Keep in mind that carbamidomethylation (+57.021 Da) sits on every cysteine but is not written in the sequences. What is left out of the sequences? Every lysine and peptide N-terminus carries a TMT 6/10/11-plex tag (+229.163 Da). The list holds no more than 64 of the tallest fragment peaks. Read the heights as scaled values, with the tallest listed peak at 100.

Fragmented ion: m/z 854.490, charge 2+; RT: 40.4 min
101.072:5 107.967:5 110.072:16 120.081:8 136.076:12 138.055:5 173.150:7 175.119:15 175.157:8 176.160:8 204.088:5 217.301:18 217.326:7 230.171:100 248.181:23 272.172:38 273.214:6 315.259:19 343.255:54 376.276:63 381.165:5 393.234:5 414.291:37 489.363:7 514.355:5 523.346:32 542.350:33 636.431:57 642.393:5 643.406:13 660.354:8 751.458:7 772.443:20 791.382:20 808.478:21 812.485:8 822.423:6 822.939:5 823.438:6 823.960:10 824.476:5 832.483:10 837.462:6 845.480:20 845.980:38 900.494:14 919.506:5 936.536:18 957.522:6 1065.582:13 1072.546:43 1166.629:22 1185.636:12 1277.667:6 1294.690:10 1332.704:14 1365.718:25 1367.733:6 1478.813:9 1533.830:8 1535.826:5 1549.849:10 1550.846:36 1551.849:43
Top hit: LAQTEQGDIFK - 99%
PTMs: only the fixed ones
Formula: C71[13C]8H128N16[15N]2O23
Taxon: Rattus norvegicus
Cleavage: one end was not made by the enzyme
Order taken from the database: none
What each peak is: {"101.072": "immonium Q", "120.081": "immonium F", "230.171": "tag ion", "315.259": "a1", "343.255": "b1", "376.276": "y1", "414.291": "b2", "514.355": "a3", "523.346": "y2", "542.350": "b3", "636.431": "y3", "643.406": "b4", "751.458": "y4", "772.443": "b5", "808.478": "y5", "845.480": "p-H2O++", "845.980": "p-NH3++", "900.494": "b6", "919.506": "y6-NH3", "936.536": "y6", "957.522": "b7", "1065.582": "y7", "1072.546": "b8", "1166.629": "y8", "1185.636": "b9", "1277.667": "y9-NH3", "1294.690": "y9", "1332.704": "b10", "1365.718": "y10"}

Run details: Derived from Rattus norvegicus. Conditions of this sample: material: adenohypophysis; multiplexed conditions: negative control and GnRH (gonadorelin) treated. Proteolysis was carried out with trypsin. For these measurements the instrument was Q Exactive HF and fragmentation was done by HCD.